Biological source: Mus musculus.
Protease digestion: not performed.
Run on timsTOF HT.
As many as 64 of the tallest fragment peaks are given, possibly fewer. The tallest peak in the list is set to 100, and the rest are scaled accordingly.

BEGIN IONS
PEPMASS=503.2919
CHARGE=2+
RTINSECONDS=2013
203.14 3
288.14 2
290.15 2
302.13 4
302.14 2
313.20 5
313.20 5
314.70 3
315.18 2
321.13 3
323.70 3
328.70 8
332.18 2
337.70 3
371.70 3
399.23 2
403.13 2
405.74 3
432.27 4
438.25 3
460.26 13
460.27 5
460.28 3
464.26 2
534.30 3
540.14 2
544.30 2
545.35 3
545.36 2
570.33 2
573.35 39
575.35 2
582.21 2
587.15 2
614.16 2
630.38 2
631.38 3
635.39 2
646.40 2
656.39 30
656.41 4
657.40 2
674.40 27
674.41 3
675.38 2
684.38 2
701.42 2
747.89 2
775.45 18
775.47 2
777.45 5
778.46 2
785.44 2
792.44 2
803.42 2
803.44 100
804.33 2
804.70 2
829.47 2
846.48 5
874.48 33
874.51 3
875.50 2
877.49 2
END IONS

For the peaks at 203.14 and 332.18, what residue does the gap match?
That is a gap of 129.04, so it matches glutamate (E) (residue mass 129.04).

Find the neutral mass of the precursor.
It is 1004.569 Da, since (m/z − 1.00728) × 2 gives that value.

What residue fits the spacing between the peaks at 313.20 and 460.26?
Gap: 147.06 | Match: phenylalanine (F) | Residue mass: 147.07

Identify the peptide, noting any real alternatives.
RGVFLTEAL - 99%

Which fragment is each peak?
y2 = 203.14 | y3 = 332.18 | y7 = 792.44 | b3 = 313.20 | b4 = 460.26 | b5 = 573.35 | b6 = 674.40 | b6++ = 337.70 | b7 = 803.44 | b8 = 874.48 | y6-H2O = 675.38 | b6-H2O = 656.39 | b6-H2O++ = 328.70 | b7-H2O = 785.44 | a4 = 432.27 | a5 = 545.35 | a6 = 646.40 | a7 = 775.45 | a8 = 846.48

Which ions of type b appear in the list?
b3, b4, b5, b6, b7 and b8.